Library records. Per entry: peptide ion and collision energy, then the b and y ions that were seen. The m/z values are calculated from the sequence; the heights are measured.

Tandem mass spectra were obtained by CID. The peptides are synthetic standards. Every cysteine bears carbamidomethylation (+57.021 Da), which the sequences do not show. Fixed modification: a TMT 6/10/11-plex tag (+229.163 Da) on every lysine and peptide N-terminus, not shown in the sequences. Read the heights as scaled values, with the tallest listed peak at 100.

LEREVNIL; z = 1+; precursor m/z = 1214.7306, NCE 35
343.254 = 2% = b1
472.297 = 19% = b2
628.398 = 24% = b3
743.441 = 100% = y6
757.441 = 23% = b4
856.509 = 15% = b5
872.484 = 10% = y7
970.552 = 63% = b6
1083.636 = 61% = b7

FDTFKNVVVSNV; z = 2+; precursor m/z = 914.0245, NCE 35
377.239 = 2% = b1
492.266 = 16% = b2
593.313 = 2% = b3
606.345 = 19% = b6^2
655.879 = 47% = b7^2
705.413 = 100% = b8^2
725.909 = 2% = y11^2
740.382 = 5% = b4
754.948 = 98% = b9^2
798.464 = 31% = b10^2
855.485 = 85% = b11^2
1087.667 = 2% = y8
1097.640 = 3% = b5
1211.682 = 2% = b6
1234.736 = 1% = y9
1310.751 = 5% = b7
1335.783 = 9% = y10
1409.819 = 5% = b8
1450.810 = 2% = y11
1508.888 = 2% = b9

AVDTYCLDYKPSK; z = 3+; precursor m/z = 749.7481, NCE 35
301.207 = 4% = b1
376.276 = 8% = y1
400.276 = 4% = b2
459.313 = 6% = y4^2
463.308 = 2% = y2
515.303 = 25% = b3
540.845 = 100% = y5^2
560.361 = 45% = y3
598.358 = 7% = y6^2
616.350 = 4% = b4
654.900 = 2% = y7^2
734.915 = 7% = y8^2
779.414 = 3% = b5
816.447 = 2% = y9^2
844.442 = 22% = b10^2
866.971 = 20% = y10^2
917.618 = 4% = y4
924.484 = 12% = y11^2
936.484 = 2% = b12^2
939.444 = 3% = b6
974.018 = 9% = y12^2
1052.528 = 3% = b7
1080.682 = 3% = y5
1167.555 = 39% = b8
1195.709 = 2% = y6
1330.619 = 2% = b9

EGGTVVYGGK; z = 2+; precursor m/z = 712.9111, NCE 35
359.213 = 23% = b1
376.276 = 12% = y1
376.729 = 3% = y5^2
416.234 = 8% = b2
433.297 = 15% = y2
473.256 = 17% = b3
490.319 = 60% = y3
505.298 = 1% = y8^2
533.808 = 3% = y9^2
574.303 = 36% = b4
653.382 = 100% = y4
673.372 = 68% = b5
752.450 = 64% = y5
772.440 = 76% = b6
851.519 = 32% = y6
935.504 = 45% = b7
952.567 = 13% = y7
992.525 = 11% = b8
1009.588 = 13% = y8
1049.547 = 9% = b9
1066.609 = 57% = y9

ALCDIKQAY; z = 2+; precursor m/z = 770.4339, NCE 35
301.207 = 11% = b1
414.291 = 10% = b2
483.777 = 1% = y6^2
574.322 = 6% = b3
580.349 = 24% = b6^2
644.378 = 69% = b7^2
679.897 = 48% = b8^2
689.349 = 100% = b4
738.435 = 18% = y4
802.433 = 8% = b5
851.519 = 58% = y5
966.546 = 10% = y6
1126.576 = 17% = y7
1159.691 = 3% = b6
1239.661 = 15% = y8

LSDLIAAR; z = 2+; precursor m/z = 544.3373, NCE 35
175.119 = 52% = y1
246.156 = 9% = y2
317.193 = 15% = y3
329.698 = 2% = y6^2
343.254 = 73% = b1
430.286 = 81% = b2
658.397 = 100% = b4
745.420 = 85% = y7
771.481 = 97% = b5
842.518 = 85% = b6
913.556 = 81% = b7

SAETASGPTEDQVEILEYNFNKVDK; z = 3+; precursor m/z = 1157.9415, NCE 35
376.276 = 26% = y1
388.239 = 6% = b2
474.318 = 3% = y4^2
491.303 = 7% = y2
517.282 = 17% = b3
531.340 = 1% = y5^2
590.371 = 8% = y3
604.874 = 7% = y6^2
618.330 = 13% = b4
661.895 = 5% = y7^2
689.367 = 23% = b5
743.427 = 21% = y8^2
776.399 = 20% = b6
807.948 = 9% = y9^2
833.420 = 22% = b7
864.490 = 11% = y10^2
921.032 = 19% = y11^2
930.473 = 6% = b8
947.629 = 4% = y4
985.554 = 9% = y12^2
1031.521 = 11% = b9
1035.088 = 8% = y13^2
1061.672 = 8% = y5
1099.117 = 36% = y14^2
1160.563 = 4% = b10
1208.740 = 9% = y6
1221.152 = 4% = y16^2
1271.676 = 5% = y17^2
1275.590 = 29% = b11
1320.202 = 11% = y18^2
1322.783 = 16% = y7
1348.713 = 40% = y19^2
1392.229 = 31% = y20^2
1403.649 = 6% = b12
1427.747 = 10% = y21^2
1441.727 = 21% = b22^2
1478.271 = 23% = y22^2
1485.847 = 24% = y8
1491.261 = 25% = b23^2
1502.717 = 8% = b13
1542.792 = 10% = y23^2
1548.774 = 100% = b24^2
1578.311 = 9% = y24^2
1614.889 = 16% = y9
1631.760 = 14% = b14
1727.973 = 10% = y10
1744.844 = 5% = b15
1841.057 = 9% = y11
1857.928 = 7% = b16
1970.100 = 8% = y12
1986.970 = 8% = b17

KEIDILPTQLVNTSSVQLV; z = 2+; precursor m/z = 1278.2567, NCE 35
587.428 = 4% = b1
716.471 = 6% = b2
748.958 = 13% = b9^2
805.500 = 15% = b10^2
829.555 = 8% = b3
847.452 = 2% = y8
855.034 = 23% = b11^2
912.056 = 14% = b12^2
944.582 = 44% = b4
946.520 = 2% = y9
962.580 = 13% = b13^2
1006.096 = 9% = b14^2
1049.612 = 9% = b15^2
1057.666 = 34% = b5
1059.604 = 1% = y10
1099.146 = 15% = b16^2
1163.175 = 25% = b17^2
1170.750 = 100% = b6
1219.717 = 47% = b18^2
1368.850 = 8% = b8
1385.763 = 12% = y13
1496.909 = 10% = b9
1498.848 = 4% = y14
1609.993 = 13% = b10
1611.932 = 2% = y15
1709.061 = 22% = b11
1823.104 = 6% = b12
1924.152 = 2% = b13